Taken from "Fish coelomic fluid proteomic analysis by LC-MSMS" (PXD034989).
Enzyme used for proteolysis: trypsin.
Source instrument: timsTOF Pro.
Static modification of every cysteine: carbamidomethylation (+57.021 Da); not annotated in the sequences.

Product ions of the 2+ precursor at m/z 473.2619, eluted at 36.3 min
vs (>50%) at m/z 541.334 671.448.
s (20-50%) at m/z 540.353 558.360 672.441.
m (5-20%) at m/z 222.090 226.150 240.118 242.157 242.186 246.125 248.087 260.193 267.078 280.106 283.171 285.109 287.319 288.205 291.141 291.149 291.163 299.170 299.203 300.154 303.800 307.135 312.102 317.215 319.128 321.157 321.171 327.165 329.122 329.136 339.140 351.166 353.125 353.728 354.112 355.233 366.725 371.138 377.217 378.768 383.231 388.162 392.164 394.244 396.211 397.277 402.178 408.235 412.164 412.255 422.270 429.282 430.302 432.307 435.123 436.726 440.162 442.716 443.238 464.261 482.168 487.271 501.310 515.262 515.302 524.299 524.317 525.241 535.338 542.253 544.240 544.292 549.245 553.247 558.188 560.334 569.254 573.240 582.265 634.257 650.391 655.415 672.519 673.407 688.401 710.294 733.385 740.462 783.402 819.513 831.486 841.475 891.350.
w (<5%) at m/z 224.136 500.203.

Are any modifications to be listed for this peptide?
Negative.

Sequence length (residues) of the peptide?
Residue count: 8.

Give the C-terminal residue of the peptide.
Lysine, i.e. K.

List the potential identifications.
NCLQIGLK (prob. 99%)

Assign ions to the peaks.
242.186 y2-H2O, 260.193 y2, 299.170 int QIG, 317.215 y3, 355.233 int LQI, 371.138 b3-NH3, 388.162 b3, 402.178 int CLQ, 412.255 int LQIG, 430.302 y4, 464.261 p-H2O++, 515.262 int CLQI, 541.334 y5-NH3, 558.360 y5, 671.448 y6, 831.486 y7

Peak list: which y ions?
y2, y3, y4, y5, y6 and y7.

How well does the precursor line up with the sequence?
-2.2 ppm, based on a calculated m/z of 473.2629.

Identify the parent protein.
Complement component C8 beta chain (c8b, A0A1S3R506, Salmo salar), residues 1028 to 1035; number of other genes with the same peptide: 1.

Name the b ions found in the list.
b3.